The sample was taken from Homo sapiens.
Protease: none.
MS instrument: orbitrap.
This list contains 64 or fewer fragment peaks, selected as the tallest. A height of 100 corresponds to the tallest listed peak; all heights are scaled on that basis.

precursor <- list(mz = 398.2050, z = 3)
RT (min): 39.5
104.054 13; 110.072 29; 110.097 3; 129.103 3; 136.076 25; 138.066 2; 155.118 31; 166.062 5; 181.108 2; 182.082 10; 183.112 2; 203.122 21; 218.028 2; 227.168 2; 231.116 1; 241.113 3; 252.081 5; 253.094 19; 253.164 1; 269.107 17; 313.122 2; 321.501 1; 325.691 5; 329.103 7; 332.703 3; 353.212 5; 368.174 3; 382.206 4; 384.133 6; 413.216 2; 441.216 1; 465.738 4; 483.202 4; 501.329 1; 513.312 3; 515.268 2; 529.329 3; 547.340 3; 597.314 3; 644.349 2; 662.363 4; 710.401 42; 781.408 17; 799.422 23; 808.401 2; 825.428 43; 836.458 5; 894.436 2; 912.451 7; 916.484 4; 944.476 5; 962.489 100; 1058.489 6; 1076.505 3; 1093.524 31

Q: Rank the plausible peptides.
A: {"VMHDLRKMY": "99%"}

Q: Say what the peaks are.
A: y1 = 182.082; y2 = 313.122; y3 = 441.216; y4 = 597.314; y5 = 710.401; y6 = 825.428; y6^2 = 413.216; y7 = 962.489; y7^3 = 321.501; y8 = 1093.524; b2 = 231.116; b3 = 368.174; b4 = 483.202; y6-NH3 = 808.401; y7-H2O = 944.476; y8-NH3 = 1076.505; a2 = 203.122; int(MH-CO) = 241.113; int(HD) = 253.094; int(MH) = 269.107; int(MHD) = 384.133; int(DLRK) = 513.312; int(LRKM) = 529.329; imm(M) = 104.054; imm(H) = 110.072; imm(Y) = 136.076